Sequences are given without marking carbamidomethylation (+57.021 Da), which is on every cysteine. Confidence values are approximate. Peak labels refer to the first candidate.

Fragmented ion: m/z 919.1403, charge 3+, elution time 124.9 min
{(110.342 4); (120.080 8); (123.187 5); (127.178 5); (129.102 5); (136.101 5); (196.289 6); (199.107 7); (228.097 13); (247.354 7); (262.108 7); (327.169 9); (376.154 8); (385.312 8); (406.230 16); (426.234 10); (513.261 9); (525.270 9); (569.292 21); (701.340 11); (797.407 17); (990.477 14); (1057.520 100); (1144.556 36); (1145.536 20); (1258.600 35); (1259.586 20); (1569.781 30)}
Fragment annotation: 129.102: y1-18; 199.107: internal-PT; 228.097: b3-18; 327.169: b4-18; 376.154: internal-PYD; 406.230: y4; 426.234: internal-PTLN; 569.292: y5; 701.340: b7; 797.407: y7; 1057.520: y9; 1144.556: y10; 1258.600: y11; 1569.781: y14
Shortlist:
1. SASVEQVLATLSPTLNSPYDLYGTTK	highly likely, 90%
Modified residues: none; Molecular formula: C122H195N29O43; Calculated mass: 2754.3964 Da; Error: +1.0 ppm; Matched intensity: 71%; Backbone bonds with an ion: 8 of 25; Precursor neutral mass: 2754.399 Da; Specificity: one end was not made by the enzyme; Order not fixed by the main ion series: S1-V7, L8-S12, P13-L15, P18-Y19, D20-L21, G23-K26

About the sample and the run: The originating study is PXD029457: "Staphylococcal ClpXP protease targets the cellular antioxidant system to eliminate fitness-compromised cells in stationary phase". Sample from Staphylococcus aureus. Proteins were cut into peptides with trypsin. The instrument in this experiment was Orbitrap Fusion Lumos.